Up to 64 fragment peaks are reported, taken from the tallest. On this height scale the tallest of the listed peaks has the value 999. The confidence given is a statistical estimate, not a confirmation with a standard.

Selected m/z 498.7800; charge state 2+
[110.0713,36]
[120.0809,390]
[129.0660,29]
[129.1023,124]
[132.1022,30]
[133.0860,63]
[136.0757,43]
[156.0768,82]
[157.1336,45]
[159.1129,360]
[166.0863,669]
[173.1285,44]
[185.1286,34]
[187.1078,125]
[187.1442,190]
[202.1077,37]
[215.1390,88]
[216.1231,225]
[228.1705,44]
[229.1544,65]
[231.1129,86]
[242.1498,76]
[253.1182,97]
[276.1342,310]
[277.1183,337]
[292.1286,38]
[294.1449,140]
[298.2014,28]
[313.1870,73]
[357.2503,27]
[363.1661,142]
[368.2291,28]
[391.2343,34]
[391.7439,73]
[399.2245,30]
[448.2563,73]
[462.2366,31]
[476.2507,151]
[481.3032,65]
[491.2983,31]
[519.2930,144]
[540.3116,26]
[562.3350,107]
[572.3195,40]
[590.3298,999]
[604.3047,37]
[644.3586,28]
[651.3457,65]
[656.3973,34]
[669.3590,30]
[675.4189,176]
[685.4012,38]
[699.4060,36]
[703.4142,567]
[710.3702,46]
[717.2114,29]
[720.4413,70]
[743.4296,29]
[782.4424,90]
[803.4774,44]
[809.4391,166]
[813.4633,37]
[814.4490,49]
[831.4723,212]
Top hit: KVYGAAIQF
Conf.: 0.80
Next best: KVYGAALQF (0.15)
The sequence fits with Ile and with Leu.
Marked peaks for the leading candidate: 166.0863 = y1, 294.1449 = y2, 228.1705 = b2, 391.2343 = b3, 448.2563 = b4, 519.2930 = b5, 590.3298 = b6, 703.4142 = b7, 831.4723 = b8, 276.1342 = y2-H2O, 277.1183 = y2-NH3, 572.3195 = b6-H2O, 685.4012 = b7-H2O, 813.4633 = b8-H2O, 814.4490 = b8-NH3, 491.2983 = a5, 562.3350 = a6, 675.4189 = a7, 803.4774 = a8, 129.0660 = GA internal, 157.1336 = AI-CO internal, 185.1286 = AI internal, 242.1498 = IQ internal, 292.1286 = YGA internal, 313.1870 = AIQ internal, 363.1661 = YGAA internal, 120.0809 = imm. F, 136.0757 = imm. Y
Likely interfering peptide: SVVKELSSF/2 at m/z 498.27, with 187.1078 = b2, 253.1182 = y2, 656.3973 = b6, 710.3702 = y6, 743.4296 = b7, 809.4391 = y7

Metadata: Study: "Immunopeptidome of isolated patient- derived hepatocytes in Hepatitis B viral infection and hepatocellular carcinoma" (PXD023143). Sampled organism(s): Homo sapiens. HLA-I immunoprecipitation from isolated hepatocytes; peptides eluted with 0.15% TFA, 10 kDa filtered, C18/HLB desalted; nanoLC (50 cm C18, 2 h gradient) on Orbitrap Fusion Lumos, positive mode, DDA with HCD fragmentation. Sample details: extract: HLA-I bound peptides (immunoprecipitation). The peptides under study were measured in the absence of a protease digestion step. Fragmentation: HCD; instrument: Orbitrap Fusion Lumos.